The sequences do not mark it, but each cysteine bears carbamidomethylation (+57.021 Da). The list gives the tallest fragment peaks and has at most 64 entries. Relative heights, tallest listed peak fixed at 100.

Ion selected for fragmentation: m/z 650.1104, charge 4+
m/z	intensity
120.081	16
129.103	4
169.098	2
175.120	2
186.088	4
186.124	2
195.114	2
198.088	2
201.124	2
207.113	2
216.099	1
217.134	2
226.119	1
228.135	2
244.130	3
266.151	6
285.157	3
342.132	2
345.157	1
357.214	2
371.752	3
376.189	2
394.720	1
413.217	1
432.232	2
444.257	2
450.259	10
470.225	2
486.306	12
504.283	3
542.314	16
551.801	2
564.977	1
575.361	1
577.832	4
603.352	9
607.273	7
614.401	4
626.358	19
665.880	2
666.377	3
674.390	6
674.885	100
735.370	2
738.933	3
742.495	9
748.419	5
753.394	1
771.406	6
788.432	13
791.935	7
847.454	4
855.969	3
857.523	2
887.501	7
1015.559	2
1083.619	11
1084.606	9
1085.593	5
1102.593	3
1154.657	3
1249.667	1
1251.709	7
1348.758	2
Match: KDLFVANVQSFPPAPEDKKPLTR, probability 0.99
Monoisotopic mass: 2596.4013 Da
Mass error: +4.3 ppm
Bond coverage: 18 of 22
Source protein: Beta-arrestin-1 (ARRB1, P49407)
Species: Homo sapiens
Neutral mass: 2596.412 Da
Order not shown by the fragments: K1-D2, P15-E16, P20-T22
Explained peaks:
120.081  Imm-F
169.098  int. PA
175.120  y1
186.088  int. AN
186.124  y3-H2O++
195.114  int. PP
198.088  int. QS-H2O
216.099  int. QS
226.119  b2-H2O
228.135  int. VQ
244.130  b2
266.151  int. PPA
285.157  int. VAN
342.132  int. PED
357.214  b3
371.752  y6++
376.189  int. DLF
394.720  b7++
413.217  int. ANVQ
444.257  b8++
450.259  y12+++
470.225  int. PEDK
486.306  y4
504.283  b4
542.314  y9++
551.801  b10++
575.361  a5
577.832  y10++
603.352  b5
607.273  int. PPAPED
614.401  y5
626.358  y11++
665.880  y12-H2O++
666.377  y12-NH3++
674.390  b6
674.885  y12++
742.495  y6
748.419  y13++
771.406  b7-NH3
788.432  b7
791.935  y14++
847.454  y15-NH3++
855.969  y15++
857.523  y7
887.501  b8
1015.559  b9
1083.619  y9
1102.593  b10
1154.657  y10
1249.667  b11
1251.709  y11
1348.758  y12

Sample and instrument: The sample material stems from Homo sapiens. The protease used was trypsin. Fragmented using HCD.